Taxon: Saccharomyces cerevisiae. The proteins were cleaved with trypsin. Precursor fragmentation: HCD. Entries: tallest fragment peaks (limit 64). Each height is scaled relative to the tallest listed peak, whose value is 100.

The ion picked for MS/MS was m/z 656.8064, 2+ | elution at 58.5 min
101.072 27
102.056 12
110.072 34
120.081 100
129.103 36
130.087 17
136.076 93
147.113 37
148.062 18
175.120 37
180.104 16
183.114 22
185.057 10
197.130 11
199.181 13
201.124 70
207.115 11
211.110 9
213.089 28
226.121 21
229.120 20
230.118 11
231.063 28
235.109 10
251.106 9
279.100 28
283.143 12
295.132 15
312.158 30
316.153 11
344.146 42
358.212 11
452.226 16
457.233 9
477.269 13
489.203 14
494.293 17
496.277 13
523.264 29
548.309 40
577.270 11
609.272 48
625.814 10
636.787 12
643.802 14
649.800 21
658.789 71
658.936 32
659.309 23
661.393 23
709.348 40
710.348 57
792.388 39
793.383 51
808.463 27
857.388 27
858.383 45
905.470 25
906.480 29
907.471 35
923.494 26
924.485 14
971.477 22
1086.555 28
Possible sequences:
1. DDIIM(ox)WANYR, confident, 99%
Molecular formula: C58H85N15O18S
Calculated monoisotopic mass: 1311.5918 Da
Mass error: +4.9 ppm
Taxon: Saccharomyces cerevisiae
Observed mass: 1311.598 Da
Order not shown by the fragments: N8-Y9
Ion assignments: 175.12 -> y1; 452.23 -> y3; 523.26 -> y4; 709.35 -> y5; 231.06 -> b2; 344.15 -> b3; 457.23 -> b4; 905.47 -> y7-CH4SO; 316.15 -> a3; 136.08 -> immonium Y